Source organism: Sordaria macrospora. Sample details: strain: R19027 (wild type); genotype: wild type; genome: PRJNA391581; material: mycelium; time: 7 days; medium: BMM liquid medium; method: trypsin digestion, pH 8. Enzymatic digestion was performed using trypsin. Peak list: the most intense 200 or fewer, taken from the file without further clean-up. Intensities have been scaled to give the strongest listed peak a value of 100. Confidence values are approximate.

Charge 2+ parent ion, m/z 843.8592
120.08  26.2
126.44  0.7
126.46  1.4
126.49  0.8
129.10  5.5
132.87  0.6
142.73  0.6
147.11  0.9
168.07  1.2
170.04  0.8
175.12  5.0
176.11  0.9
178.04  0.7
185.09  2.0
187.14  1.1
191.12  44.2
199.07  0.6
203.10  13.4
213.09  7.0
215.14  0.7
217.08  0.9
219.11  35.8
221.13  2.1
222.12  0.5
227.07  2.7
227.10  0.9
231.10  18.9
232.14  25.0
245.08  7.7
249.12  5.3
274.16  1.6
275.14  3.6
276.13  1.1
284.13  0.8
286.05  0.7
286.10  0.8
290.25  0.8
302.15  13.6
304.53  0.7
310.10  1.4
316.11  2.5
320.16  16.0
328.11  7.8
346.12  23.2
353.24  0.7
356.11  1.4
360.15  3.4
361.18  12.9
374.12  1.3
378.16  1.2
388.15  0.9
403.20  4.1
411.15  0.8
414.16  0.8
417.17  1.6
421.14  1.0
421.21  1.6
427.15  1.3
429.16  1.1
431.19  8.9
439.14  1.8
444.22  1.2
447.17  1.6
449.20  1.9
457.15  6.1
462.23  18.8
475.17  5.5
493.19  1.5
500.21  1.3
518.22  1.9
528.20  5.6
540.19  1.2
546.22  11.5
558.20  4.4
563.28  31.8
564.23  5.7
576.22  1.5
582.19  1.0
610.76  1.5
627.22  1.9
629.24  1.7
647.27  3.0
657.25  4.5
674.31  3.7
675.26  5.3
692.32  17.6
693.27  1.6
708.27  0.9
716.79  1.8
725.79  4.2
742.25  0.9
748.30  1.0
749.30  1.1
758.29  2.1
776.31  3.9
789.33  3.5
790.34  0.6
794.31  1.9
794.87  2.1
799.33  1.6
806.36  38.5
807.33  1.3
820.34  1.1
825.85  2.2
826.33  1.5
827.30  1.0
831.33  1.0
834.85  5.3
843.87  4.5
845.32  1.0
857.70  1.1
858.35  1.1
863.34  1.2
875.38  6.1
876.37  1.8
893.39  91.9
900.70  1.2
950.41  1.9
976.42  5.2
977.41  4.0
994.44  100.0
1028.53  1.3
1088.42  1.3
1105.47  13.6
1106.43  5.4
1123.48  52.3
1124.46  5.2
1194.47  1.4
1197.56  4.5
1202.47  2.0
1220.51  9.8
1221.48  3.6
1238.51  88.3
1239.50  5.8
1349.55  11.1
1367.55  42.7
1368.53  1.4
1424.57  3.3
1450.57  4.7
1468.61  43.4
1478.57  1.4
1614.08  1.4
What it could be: {"AFTEDETSNETTEGR": 0.99}
Modified residues: none
Formula: C67H103N19O32
Error: +1.3 ppm
Share of listed intensity explained: 83%
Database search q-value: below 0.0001
Measured neutral mass: 1685.704 Da
Specificity: one end was not made by the enzyme
Residues whose order the peaks leave open: A1-F2
Ions assigned: 175.12 = y1, 185.09 = internal-TT-18, 191.12 = a2, 203.10 = internal-TT, 213.09 = internal-TE-18, 217.08 = internal-ED-28, 219.11 = b2, 221.13 = internal-FT-28, 227.07 = internal-ED-18, 231.10 = internal-TE, 232.14 = y2, 245.08 = internal-ED, 249.12 = internal-FT, 302.15 = b3-18, 320.16 = b3, 328.11 = internal-TED-18, 346.12 = internal-TED, 360.15 = internal-FTE-18, 361.18 = y3, 378.16 = internal-FTE, 421.21 = a4, 431.19 = b4-18, 444.22 = y4-18, 449.20 = b4, 462.23 = y4, 475.17 = internal-TEDE, 493.19 = internal-FTED, 546.22 = b5-18, 563.28 = y5, 564.23 = b5, 610.76 = y11-18^2, 674.31 = y6-18, 675.26 = b6-18, 692.32 = y6, 693.27 = b6, 725.79 = y13-18^2, 776.31 = b7-18, 789.33 = y7-17, 790.34 = y7-17 M+1, 794.31 = b7, 799.33 = y14-18^2, 806.36 = y7, 834.85 = p-18^2, 863.34 = b8-18, 875.38 = y8-18, 876.37 = y8-17, 893.39 = y8, 977.41 = y9-17, 994.44 = y9, 1105.47 = y10-18, 1106.43 = b10-18, 1123.48 = y10, 1221.48 = y11-17, 1238.51 = y11, 1349.55 = y12-18, 1367.55 = y12, 1468.61 = y13